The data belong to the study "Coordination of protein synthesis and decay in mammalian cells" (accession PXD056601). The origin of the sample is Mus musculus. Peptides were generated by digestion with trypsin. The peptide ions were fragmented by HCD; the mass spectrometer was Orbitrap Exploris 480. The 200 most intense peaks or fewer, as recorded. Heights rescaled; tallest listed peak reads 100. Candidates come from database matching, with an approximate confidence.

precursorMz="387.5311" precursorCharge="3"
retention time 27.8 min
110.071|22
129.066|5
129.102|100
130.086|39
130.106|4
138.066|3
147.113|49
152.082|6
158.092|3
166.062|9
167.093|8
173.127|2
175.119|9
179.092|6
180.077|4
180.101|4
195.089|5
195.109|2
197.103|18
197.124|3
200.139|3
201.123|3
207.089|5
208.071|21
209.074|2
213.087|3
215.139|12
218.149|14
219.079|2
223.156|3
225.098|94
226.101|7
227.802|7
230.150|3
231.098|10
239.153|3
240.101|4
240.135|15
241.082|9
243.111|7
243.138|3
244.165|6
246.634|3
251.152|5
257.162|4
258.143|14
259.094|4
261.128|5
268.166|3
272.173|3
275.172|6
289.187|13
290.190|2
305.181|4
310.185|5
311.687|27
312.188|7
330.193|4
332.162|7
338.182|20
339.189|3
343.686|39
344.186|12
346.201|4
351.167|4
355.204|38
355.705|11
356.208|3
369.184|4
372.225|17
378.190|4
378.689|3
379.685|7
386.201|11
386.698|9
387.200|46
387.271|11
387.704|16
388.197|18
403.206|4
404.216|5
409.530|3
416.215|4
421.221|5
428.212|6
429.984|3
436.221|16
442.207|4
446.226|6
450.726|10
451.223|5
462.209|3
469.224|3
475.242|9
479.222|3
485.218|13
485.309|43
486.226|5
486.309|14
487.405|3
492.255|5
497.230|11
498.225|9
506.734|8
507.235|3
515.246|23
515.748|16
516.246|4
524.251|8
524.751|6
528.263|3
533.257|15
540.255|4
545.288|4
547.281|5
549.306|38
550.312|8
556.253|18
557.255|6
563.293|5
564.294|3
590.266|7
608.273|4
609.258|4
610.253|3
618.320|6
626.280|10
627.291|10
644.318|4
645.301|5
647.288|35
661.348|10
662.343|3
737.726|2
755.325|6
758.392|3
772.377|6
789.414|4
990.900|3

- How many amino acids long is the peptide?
  9 residues.

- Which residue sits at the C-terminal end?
  It is lysine (K).

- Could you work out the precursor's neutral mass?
  1159.571 Da, i.e. (m/z − 1.00728) × 3.

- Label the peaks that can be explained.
  y1 +K 147.113
y2 +Q 275.172
y3 +E 404.216
y4 +E 533.257
y5 +K 661.348
y6 +Q 789.414
y8^2+ +EE 524.251
b2 +IE 243.138
y1-18 129.102
y1-17 130.086
y2-18 257.162
y2-17 258.143
y3-18 386.201
y4-18 515.246
y5-17 644.318
y6-17 772.377
y7-18^2+ 450.726
y7-17^2+ 451.223
a2 215.139
y1-18 iso1 130.106
y4-18 iso1 516.246
y8^2+ iso1 524.751

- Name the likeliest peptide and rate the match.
  IEEQKEEQK (99%)
Further peaks fit a co-eluting peptide: SHIM(+15.99)AAK (2+), giving y2 218.149, b2 225.098, y3 289.187, b3 338.182, y4 436.221, b4 485.218, y5 549.306, b5 556.253, b6 627.291